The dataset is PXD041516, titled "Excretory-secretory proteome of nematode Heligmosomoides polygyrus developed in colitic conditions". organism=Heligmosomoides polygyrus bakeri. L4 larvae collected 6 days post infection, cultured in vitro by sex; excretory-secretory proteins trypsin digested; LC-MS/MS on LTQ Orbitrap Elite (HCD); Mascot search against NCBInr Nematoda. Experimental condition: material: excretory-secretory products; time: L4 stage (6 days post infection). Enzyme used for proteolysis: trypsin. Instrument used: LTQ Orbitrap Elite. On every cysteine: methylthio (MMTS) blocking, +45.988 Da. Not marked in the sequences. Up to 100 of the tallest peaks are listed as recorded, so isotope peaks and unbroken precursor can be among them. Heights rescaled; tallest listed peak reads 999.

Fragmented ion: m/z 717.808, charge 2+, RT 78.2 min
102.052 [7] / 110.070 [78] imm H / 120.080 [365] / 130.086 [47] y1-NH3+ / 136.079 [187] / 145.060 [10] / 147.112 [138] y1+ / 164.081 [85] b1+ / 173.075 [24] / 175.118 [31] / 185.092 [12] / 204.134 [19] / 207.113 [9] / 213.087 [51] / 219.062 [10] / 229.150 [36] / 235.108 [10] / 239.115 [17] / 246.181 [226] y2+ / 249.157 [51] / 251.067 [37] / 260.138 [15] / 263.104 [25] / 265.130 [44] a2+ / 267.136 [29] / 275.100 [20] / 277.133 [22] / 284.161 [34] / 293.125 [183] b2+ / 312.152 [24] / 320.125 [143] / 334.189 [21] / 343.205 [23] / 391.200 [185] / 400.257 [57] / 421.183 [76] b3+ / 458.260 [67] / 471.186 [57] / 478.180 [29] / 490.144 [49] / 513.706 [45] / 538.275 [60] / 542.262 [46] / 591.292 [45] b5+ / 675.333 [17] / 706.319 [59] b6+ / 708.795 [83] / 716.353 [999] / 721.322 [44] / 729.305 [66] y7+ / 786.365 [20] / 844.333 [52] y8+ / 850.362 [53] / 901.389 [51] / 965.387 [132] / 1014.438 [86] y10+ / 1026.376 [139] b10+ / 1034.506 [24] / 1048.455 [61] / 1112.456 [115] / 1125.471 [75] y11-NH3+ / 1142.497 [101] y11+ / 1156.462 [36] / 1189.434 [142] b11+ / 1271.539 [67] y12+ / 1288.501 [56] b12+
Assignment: [Delta:H(2)C(2)]-HEQGIDCGGGYVK [probable, 85%] or anything else [outside chance, 15%]
Modified residues: an acetaldehyde adduct on the N-terminus
Backbone bonds with an ion: 8 of 12
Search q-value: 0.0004
Source protein: Calreticulin (crt, Q0VJ74)
Residues: 96-108
Species: Heligmosomoides polygyrus
Observed mass: 1433.601 Da
Order not shown by the fragments: G4-I5, C7-G10